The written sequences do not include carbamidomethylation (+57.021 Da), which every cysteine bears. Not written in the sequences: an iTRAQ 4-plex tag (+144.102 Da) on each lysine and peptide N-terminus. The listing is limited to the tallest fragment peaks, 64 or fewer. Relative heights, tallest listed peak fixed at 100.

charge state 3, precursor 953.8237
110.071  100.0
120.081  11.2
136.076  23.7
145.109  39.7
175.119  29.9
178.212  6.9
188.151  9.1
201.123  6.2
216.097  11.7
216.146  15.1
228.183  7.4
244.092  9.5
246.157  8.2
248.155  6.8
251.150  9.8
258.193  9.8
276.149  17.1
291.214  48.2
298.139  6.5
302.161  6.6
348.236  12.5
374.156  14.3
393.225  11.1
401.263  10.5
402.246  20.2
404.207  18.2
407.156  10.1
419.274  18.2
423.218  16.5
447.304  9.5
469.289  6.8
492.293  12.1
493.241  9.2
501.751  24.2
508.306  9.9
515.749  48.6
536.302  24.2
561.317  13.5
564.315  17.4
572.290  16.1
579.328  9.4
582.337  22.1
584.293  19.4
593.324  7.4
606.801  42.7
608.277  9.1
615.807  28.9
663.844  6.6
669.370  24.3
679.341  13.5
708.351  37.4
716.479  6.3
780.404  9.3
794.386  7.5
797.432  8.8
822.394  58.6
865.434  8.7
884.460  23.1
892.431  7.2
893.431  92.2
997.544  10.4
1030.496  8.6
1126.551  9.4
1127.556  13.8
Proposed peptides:
#1 MFLGDNAHLSIINEYLSQSYQK, probability 99%
Modifications: only the fixed ones | Monoisotopic mass: 2858.4517 Da | Precursor error: -0.8 ppm | Share of listed intensity explained: 71% | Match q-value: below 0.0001 | Protein match: Ras GTPase-activating-like protein IQGAP1 (Iqgap1, Q9JKF1) | Protein positions: 1240-1261 | Organism: Mus musculus | Precursor neutral mass: 2858.449 Da | Order taken from the database: I11-Y15
Identified fragments: 291.214 -> y1 +K | 419.274 -> y2 +Q | 582.337 -> y3 +Y | 669.370 -> y4 +S | 797.432 -> y5 +Q | 884.460 -> y6 +S | 997.544 -> y7 +L | 276.149 -> b1 +M | 423.218 -> b2 +F | 536.302 -> b3 +L | 593.324 -> b4 +G | 708.351 -> b5 +D | 822.394 -> b6 +N | 893.431 -> b7 +A | 1030.496 -> b8 +H | 515.749 -> b8^2+ | 572.290 -> b9^2+ +L | 615.807 -> b10^2+ +S | 401.263 -> y2-H2O | 402.246 -> y2-NH3 | 780.404 -> y5-NH3 | 1126.551 -> b9-NH3 | 606.801 -> b10-H2O^2+ | 248.155 -> a1 | 508.306 -> a3 | 865.434 -> a7 | 201.123 -> internal-LS | 216.097 -> internal-SQ | 244.092 -> internal-NE | 251.150 -> internal-HL | 407.156 -> internal-NEY | 110.071 -> imm H | 120.081 -> imm F | 136.076 -> imm Y | 145.109 -> tag ion

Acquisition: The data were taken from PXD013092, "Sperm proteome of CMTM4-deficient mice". Species: Mus musculus. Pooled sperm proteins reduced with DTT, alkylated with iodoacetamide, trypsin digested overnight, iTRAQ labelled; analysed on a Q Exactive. Experimental condition: material: sperm; itraq mix: Cmtm4 knockout and wild type. Protease used: trypsin. The data come from Q Exactive.